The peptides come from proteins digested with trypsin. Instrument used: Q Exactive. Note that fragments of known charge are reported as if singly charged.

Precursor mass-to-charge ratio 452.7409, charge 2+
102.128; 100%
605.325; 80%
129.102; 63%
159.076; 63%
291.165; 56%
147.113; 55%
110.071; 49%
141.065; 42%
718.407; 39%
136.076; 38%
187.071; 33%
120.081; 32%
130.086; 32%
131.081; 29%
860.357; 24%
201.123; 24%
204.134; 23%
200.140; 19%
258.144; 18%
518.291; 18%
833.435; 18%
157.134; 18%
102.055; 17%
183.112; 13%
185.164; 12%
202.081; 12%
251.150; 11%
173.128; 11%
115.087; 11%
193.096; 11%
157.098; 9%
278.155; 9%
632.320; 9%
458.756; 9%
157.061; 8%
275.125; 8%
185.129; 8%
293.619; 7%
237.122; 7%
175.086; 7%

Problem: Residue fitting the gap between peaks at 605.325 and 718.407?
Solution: Taking the difference yields 113.082, in agreement with leucine or isoleucine (L/I), residue mass 113.084.

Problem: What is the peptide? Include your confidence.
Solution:
1. ADLSNISGK (very strong, 99%)

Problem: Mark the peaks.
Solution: [(147.113, "y1"), (204.134, "y2"), (291.165, "y3"), (518.291, "y5"), (605.325, "y6"), (718.407, "y7"), (833.435, "y8"), (187.071, "b2"), (129.102, "y1-H2O"), (130.086, "y1-NH3"), (159.076, "a2"), (258.144, "int ISG")]

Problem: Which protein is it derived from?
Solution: Serpin H1b isoform X1 (serpinh1b, A0AC58HA26), residues 322 to 330; number of other genes with the same peptide: 1.

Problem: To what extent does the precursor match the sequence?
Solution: Calculated m/z: 452.7404; error: +1.2 ppm.